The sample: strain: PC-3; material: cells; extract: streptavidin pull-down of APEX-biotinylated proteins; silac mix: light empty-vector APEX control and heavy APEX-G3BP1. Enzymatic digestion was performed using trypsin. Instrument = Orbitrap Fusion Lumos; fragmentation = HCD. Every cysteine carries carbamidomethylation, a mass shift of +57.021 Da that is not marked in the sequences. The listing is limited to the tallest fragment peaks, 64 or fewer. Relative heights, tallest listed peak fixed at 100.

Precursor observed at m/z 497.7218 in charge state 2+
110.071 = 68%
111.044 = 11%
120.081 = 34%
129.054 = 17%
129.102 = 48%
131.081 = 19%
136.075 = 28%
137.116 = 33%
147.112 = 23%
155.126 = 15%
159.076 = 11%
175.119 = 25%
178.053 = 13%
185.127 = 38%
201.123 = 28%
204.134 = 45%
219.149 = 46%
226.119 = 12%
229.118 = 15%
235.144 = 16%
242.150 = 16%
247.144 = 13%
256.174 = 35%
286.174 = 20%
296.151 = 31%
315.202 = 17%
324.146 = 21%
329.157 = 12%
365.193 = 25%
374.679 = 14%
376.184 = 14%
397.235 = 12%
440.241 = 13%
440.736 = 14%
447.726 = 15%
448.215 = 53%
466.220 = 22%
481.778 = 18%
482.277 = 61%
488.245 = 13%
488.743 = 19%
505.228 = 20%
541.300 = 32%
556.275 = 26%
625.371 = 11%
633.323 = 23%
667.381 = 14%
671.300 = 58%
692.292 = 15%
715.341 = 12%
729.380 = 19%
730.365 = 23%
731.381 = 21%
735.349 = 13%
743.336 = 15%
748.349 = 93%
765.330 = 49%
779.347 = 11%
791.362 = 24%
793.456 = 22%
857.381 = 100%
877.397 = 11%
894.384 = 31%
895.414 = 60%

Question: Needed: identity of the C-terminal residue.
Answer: That is arginine (R).

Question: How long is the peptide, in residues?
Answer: The peptide is 7 residues long.

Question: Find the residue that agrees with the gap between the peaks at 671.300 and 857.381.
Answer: That is a gap of 186.081, so it matches tryptophan (W) (residue mass 186.079).

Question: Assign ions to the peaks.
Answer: 110.071 imm(H), 185.127 y1, 296.151 a2, 324.146 b2, 556.275 y4, 671.300 y5, 857.381 y6

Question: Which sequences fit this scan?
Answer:
- HWDQNER[+10.0083] (98%)